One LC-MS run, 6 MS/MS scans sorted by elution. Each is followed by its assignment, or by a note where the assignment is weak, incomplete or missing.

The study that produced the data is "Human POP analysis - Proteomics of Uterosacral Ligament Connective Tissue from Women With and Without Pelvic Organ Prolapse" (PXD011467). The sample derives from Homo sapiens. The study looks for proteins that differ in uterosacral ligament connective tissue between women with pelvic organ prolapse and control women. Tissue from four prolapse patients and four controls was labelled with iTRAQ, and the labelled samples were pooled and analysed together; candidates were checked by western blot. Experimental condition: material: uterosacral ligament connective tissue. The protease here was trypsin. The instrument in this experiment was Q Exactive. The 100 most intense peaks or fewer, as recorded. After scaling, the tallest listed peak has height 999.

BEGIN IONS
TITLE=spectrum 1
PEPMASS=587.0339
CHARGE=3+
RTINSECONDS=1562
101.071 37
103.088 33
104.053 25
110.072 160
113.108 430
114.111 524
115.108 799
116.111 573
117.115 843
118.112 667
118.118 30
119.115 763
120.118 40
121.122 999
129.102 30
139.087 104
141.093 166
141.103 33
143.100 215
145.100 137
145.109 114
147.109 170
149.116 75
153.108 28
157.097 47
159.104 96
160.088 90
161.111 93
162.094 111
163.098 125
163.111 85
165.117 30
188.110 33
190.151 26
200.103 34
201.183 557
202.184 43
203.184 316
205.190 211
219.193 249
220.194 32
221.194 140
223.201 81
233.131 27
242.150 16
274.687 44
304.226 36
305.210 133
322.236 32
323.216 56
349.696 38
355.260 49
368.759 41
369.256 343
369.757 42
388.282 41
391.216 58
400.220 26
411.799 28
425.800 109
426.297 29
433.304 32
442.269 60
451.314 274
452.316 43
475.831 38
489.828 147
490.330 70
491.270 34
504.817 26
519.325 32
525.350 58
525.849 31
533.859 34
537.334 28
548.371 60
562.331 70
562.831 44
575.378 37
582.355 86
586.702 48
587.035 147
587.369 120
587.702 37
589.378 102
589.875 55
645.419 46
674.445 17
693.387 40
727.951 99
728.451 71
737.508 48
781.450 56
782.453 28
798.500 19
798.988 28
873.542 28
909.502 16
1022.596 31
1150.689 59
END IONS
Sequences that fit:
1) [+304.2054]-K[+304.2054]LQAQMK[+304.2054] (confidence 99%)
Mass error: -8.8 ppm | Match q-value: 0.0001
Labelled peaks: 451.31 y1, 582.36 y2, 781.45 y4, 909.50 y5, 1022.60 y6, 737.51 b1, 369.26 b1^2, 425.80 b2^2, 489.83 b3^2, 525.35 b4^2, 589.38 b5^2, 433.30 y1-18, 693.39 y3-17, 587.04 p^3, 101.07 Imm-Q, 104.05 Imm-M, 305.21 cleaved tag, 113.11 reporter, 114.11 reporter, 115.11 reporter, 116.11 reporter, 117.12 reporter, 118.11 reporter, 118.12 reporter, 119.12 reporter, 120.12 reporter, 121.12 reporter, 369.76 b1^2+i, 426.30 b2^2+i, 452.32 y1+i, 490.33 b3^2+i, 525.85 b4^2+i, 587.37 p^3+i, 587.70 p^3+2i, 589.88 b5^2+i, 782.45 y4+i

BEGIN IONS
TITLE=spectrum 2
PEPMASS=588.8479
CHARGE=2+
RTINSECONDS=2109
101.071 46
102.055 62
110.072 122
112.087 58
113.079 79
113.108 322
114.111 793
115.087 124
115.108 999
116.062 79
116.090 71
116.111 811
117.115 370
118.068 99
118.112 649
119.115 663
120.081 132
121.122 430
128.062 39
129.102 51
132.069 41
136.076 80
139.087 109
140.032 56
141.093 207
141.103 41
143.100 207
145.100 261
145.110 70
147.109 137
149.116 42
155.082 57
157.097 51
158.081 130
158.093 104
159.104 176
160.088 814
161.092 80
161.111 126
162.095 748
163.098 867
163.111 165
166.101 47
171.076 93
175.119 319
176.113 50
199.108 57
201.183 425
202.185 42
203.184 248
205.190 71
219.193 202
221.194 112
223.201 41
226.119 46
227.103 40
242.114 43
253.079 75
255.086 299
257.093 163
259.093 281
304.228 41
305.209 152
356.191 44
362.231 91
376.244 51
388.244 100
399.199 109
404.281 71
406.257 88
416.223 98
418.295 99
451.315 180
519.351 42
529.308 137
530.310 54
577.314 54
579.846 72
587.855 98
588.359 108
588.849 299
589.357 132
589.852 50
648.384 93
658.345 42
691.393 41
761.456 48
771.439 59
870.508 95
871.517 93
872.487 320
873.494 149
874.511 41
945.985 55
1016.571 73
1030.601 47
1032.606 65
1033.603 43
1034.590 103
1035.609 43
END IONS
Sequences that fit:
1) [+304.2054]-TIELPSGR (confidence 90%)
Mass error: -0.4 ppm | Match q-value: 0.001 | From protein: Zinc finger protein 185 (ZNF185, O15231) | Location: 52-59 | Taxon: Homo sapiens
Labelled peaks: 175.12 y1, 416.22 y4, 529.31 y5, 658.35 y6, 771.44 y7, 406.26 b1, 519.35 b2, 648.38 b3, 761.46 b4, 158.09 y1-17, 399.20 y4-17, 579.85 p-18^2, 588.85 p^2, 102.06 Imm-E, 112.09 Imm-R-17, 305.21 cleaved tag, 113.11 reporter, 114.11 reporter, 115.11 reporter, 116.11 reporter, 117.12 reporter, 118.11 reporter, 119.12 reporter, 121.12 reporter, 530.31 y5+i

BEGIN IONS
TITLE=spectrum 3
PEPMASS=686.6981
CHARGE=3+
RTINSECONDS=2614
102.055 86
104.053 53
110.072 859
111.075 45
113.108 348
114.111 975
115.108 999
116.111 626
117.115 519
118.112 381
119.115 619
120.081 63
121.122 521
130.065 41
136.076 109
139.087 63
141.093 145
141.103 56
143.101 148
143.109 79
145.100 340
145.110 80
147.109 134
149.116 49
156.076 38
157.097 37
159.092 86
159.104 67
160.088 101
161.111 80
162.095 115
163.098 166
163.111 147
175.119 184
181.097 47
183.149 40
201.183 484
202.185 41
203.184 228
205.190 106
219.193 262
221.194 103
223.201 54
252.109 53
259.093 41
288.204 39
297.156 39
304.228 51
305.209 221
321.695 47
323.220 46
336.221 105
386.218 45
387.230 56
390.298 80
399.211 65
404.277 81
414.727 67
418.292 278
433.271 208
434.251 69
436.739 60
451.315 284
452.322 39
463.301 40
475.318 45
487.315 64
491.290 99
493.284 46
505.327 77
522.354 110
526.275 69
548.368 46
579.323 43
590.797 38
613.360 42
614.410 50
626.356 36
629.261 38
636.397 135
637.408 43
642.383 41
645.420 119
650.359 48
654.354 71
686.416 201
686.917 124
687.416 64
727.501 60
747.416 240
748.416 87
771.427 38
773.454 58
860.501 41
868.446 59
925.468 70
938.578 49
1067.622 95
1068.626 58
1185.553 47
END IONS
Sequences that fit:
1) [+304.2054]-LSHEGPGSELPAGALYR (confidence 99%)
Mass error: -6.0 ppm | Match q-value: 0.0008 | From protein: Dynactin subunit 1 (DCTN1, Q14203) | Location: 1134-1150 | Taxon: Homo sapiens
Labelled peaks: 175.12 y1, 579.32 y5, 650.36 y6, 747.42 y7, 860.50 y8, 418.29 b1, 505.33 b2, 642.38 b3, 321.70 b3^2, 771.43 b4, 386.22 b4^2, 414.73 b5^2, 487.32 b2-18, 526.28 b8-18^2, 590.80 b9-18^2, 390.30 a1, 297.16 internal PAGA, 102.06 Imm-E, 110.07 Imm-H, 136.08 Imm-Y, 305.21 cleaved tag, 113.11 reporter, 114.11 reporter, 115.11 reporter, 116.11 reporter, 117.12 reporter, 118.11 reporter, 119.12 reporter, 121.12 reporter, 111.08 Imm-H+i, 748.42 y7+i

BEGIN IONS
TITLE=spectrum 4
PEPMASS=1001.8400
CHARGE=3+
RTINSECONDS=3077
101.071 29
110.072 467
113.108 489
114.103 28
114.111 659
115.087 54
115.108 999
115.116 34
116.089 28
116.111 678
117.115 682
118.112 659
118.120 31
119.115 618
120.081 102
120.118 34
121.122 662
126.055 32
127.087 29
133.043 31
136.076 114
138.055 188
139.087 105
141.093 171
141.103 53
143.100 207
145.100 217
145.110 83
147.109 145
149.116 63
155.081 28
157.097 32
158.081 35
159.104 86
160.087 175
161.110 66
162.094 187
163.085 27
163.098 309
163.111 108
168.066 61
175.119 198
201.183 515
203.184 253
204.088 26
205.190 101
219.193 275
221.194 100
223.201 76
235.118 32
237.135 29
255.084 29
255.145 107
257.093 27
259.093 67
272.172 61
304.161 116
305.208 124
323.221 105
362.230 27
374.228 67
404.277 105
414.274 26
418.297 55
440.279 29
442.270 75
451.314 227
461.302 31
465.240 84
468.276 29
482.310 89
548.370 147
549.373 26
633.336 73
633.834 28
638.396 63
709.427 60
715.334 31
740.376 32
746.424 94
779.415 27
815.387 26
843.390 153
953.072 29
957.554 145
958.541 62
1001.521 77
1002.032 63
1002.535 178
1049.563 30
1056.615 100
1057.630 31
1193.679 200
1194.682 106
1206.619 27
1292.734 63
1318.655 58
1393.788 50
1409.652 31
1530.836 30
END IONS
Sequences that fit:
1) [+304.2054]-C[+57.0215]SYQPTM[+15.9949]EGVHTVHVTFAGVPIPR (confidence 99%)
Mass error: -2.3 ppm | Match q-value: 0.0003 | From protein: Filamin-A (FLNA, P21333) | Location: 444-467 | Taxon: Homo sapiens
Labelled peaks: 175.12 y1, 272.17 y2, 482.31 y4, 638.40 y6, 709.43 y7, 957.55 y9, 1056.62 y10, 1193.68 y11, 1292.73 y12, 1393.79 y13, 1530.84 y14, 465.24 b1, 715.33 b3, 843.39 b4, 255.15 y2-17, 1409.65 b10-64, 101.07 Imm-Q, 110.07 Imm-H, 133.04 Imm-C(cam), 136.08 Imm-Y, 113.11 reporter, 114.10 reporter, 114.11 reporter, 115.11 reporter, 115.12 reporter, 116.11 reporter, 117.12 reporter, 118.11 reporter, 118.12 reporter, 119.12 reporter, 120.12 reporter, 121.12 reporter, 1194.68 y11+i

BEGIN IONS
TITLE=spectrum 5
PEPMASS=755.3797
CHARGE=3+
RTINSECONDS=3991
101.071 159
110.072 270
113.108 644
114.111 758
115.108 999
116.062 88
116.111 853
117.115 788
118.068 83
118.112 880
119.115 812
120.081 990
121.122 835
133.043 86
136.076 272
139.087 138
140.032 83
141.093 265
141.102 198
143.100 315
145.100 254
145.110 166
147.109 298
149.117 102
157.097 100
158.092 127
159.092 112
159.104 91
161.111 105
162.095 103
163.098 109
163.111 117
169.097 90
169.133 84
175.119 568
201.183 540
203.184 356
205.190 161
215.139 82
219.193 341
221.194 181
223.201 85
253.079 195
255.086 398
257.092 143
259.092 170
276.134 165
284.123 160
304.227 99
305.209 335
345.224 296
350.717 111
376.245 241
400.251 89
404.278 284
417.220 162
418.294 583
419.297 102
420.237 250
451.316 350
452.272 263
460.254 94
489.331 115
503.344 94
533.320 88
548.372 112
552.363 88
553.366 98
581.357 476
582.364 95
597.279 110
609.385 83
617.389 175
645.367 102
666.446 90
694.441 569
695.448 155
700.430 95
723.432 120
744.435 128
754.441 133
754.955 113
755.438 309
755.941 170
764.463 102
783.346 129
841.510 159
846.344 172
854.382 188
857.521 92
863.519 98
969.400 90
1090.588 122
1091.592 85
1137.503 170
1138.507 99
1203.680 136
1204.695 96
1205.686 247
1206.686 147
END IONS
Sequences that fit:
1) [+304.2054]-AIQTVSC[+57.0215]LLQGPC[+57.0215]DAGNR (confidence 80%)
2) none of these (confidence 20%)
Labelled peaks: 175.12 y1, 417.22 y4, 846.34 y8, 376.25 b1, 489.33 b2, 617.39 b3, 158.09 y1-17, 700.43 b4-18, 101.07 Imm-Q, 133.04 Imm-C(cam), 305.21 cleaved tag, 113.11 reporter, 114.11 reporter, 115.11 reporter, 116.11 reporter, 117.12 reporter, 118.11 reporter, 119.12 reporter, 121.12 reporter

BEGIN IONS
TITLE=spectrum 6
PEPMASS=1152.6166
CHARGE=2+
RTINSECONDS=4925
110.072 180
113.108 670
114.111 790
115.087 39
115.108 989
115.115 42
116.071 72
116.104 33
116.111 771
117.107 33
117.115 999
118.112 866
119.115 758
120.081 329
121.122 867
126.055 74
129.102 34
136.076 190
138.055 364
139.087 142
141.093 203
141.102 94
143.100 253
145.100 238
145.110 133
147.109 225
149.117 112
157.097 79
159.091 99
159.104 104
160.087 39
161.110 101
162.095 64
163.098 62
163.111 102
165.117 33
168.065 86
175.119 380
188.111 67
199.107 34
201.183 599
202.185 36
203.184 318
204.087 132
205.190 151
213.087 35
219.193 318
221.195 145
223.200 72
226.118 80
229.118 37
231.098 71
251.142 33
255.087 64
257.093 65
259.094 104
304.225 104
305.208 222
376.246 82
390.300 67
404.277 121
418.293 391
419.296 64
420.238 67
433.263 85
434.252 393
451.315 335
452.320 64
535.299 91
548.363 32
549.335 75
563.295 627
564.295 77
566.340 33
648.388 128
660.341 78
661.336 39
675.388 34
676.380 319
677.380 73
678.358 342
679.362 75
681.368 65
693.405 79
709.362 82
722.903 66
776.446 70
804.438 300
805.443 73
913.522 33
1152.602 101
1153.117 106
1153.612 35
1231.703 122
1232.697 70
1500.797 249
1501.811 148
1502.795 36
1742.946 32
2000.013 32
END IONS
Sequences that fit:
1) [+304.2054]-EEIQPGDIVIIDQFIDR (confidence 99%)
Mass error: -5.6 ppm | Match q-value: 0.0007 | From protein: S-methyl-5'-thioadenosine phosphorylase (MTAP, Q13126) | Location: 100-116 | Taxon: Homo sapiens
Labelled peaks: 175.12 y1, 678.36 y5, 1231.70 y10, 1500.80 y13, 434.25 b1, 563.30 b2, 676.38 b3, 804.44 b4, 660.34 y5-18, 661.34 y5-17, 535.30 a2, 648.39 a3, 776.45 a4, 113.11 reporter, 114.11 reporter, 115.11 reporter, 115.12 reporter, 116.10 reporter, 116.11 reporter, 117.11 reporter, 117.12 reporter, 118.11 reporter, 119.12 reporter, 121.12 reporter, 564.30 b2+i, 677.38 b3+i, 679.36 y5+i, 805.44 b4+i, 1232.70 y10+i, 1501.81 y13+i